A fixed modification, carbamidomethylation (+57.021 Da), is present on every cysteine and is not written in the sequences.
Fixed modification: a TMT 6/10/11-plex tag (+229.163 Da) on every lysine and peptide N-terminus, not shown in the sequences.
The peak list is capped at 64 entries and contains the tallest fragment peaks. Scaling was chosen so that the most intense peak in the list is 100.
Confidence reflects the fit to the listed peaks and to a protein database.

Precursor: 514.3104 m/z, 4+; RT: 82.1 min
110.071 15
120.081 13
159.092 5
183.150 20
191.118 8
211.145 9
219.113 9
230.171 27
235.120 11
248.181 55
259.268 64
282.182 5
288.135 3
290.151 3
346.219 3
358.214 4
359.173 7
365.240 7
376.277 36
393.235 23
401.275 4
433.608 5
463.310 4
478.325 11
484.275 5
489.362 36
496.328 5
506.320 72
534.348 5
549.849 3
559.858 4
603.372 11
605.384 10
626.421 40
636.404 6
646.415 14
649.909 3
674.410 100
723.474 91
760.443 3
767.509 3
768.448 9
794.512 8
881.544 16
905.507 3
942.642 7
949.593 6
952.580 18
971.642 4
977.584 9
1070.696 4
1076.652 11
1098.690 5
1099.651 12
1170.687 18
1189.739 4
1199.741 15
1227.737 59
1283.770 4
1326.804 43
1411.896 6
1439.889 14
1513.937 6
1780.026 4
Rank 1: YIPAPIAFASAPHLK, 99%
Molecular formula: C94[13C]8H158N20[15N]2O22
Theoretical neutral mass: 2053.2130 Da
Mass error: -0.3 ppm
Explained intensity: 61%
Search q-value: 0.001
Precursor neutral mass: 2053.212 Da
Residues the ladder does not order: none
Identified fragments: imm. H (110.071), imm. F (120.081), int IP-CO (183.150), int AF-CO (191.118), int IP (211.145), int AF (219.113), intact tag (230.171), int PH (235.120), int IPA (282.182), int AFA (290.151), a1 (365.240), y1 (376.277), b1 (393.235), a2 (478.325), y2 (489.362), b2 (506.320), b3 (603.372), y3 (626.421), a4 (646.415), b4 (674.410), y4 (723.474), y5 (794.512), y6 (881.544), y7 (952.580), y8 (1099.651), y9 (1170.687), y10 (1283.770)

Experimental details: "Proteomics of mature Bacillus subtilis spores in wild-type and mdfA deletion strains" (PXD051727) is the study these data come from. Organism(s): Bacillus subtilis PY79. Proteolysis was carried out with trypsin. MS instrument: Orbitrap Fusion.